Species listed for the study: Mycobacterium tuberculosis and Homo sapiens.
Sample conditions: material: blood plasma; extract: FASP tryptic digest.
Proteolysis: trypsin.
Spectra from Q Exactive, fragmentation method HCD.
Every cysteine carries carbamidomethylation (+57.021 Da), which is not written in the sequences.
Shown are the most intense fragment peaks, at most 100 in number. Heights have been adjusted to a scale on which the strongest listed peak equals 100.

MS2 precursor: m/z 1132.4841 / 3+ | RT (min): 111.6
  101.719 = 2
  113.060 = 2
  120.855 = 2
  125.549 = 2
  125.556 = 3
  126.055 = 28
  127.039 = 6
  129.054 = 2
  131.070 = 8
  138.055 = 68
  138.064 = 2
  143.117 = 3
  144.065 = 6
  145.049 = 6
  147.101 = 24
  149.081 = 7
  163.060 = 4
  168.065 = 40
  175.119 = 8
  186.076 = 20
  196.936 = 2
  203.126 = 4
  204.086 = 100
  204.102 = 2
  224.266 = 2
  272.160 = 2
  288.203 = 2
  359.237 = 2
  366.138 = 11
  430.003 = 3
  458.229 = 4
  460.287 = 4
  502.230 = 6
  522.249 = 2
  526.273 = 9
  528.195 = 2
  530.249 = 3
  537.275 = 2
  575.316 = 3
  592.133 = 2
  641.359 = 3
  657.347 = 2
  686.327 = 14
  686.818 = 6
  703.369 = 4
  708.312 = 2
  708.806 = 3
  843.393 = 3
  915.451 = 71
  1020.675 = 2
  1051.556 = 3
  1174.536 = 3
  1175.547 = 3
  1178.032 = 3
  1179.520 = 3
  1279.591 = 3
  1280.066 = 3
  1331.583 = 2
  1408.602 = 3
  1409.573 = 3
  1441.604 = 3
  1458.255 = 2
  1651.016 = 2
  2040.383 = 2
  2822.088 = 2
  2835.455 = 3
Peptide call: GLTFQQNASSM(ox)CVPDQDTAIR carrying about 1038 Da of N-glycan of unsettled composition, taking the precursor as the M+2 isotope peak 90%
Observed mass: 3394.430 Da
Fragment ions:
138.055 ox HexNAc fragment
143.117 a2+
144.065 ox HexNAc fragment
168.065 ox HexNAc-2H2O
175.119 y1+
186.076 ox HexNAc-H2O
204.086 ox HexNAc
272.160 b3+
288.203 y2+
359.237 y3+
366.138 ox HexHexNAc
458.229 y8++
460.287 y4+
528.195 ox Hex2HexNAc
575.316 y5+
657.347 b6-H2O+
703.369 y6+
843.393 b8-NH3+
915.451 y8+
1174.536 y10+
1175.547 y10+ isotope
1178.032 Y0++
1279.591 Y1++
1408.602 y12+